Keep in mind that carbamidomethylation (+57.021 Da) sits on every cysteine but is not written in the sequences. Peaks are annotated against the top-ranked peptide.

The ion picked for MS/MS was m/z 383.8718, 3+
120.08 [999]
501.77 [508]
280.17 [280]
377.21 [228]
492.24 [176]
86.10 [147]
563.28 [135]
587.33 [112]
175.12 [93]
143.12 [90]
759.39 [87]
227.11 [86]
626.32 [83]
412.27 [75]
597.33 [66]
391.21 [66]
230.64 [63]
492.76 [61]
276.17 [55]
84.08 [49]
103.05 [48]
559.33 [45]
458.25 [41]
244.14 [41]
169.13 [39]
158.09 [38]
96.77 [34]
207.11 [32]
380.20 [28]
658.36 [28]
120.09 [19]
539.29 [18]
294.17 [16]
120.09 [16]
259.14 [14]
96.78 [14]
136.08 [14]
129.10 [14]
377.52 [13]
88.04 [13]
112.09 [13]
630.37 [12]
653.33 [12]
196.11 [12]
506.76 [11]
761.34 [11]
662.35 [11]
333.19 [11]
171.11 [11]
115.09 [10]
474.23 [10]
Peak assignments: {"y1": 175.12, "y2": 276.17, "y3": 377.21, "y4": 492.24, "y5": 563.28, "y6": 662.35, "y7": 759.39, "y7^2": 380.20, "y8^2": 458.25, "y9^2": 501.77, "b3": 391.21, "b3^2": 196.11, "b5": 587.33, "b5^2": 294.17, "b6": 658.36, "y1-17": 158.09, "y2-17": 259.14, "y4-18": 474.23, "y9-18^2": 492.76, "a2": 207.11, "a5": 559.33, "a6": 630.37, "internal VA-28": 143.12, "internal VA": 171.11, "internal SR": 244.14, "Imm-D": 88.04, "Imm-R-17": 112.09, "Imm-F": 120.08}
Candidate peptides:
- FSRPVADTTR (99%)
Modified residues: none; Formula: C49H80N16O16; Theoretical neutral mass: 1148.5938 Da; Error: -0.2 ppm; Matched intensity: 72%; Cleavages seen: 9 of 9; Source protein: Catecholate siderophore receptor Fiu (fiu, Q8X7W7); Location: 64-73; Stretches of unproven order: none

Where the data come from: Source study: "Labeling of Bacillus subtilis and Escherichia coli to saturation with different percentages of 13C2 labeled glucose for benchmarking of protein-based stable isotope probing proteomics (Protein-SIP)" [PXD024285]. The study's record names Escherichia coli and Bacillus subtilis subsp. subtilis 6051-HGW. Experimental condition: strain: K12; material: cells; medium: M9 minimal medium with glucose; treatment: glucose-2-13C labeling; dose: 0% 13C2 glucose (natural abundance). Protease: trypsin. MS2 spectra: HCD, acquired on Q Exactive Plus.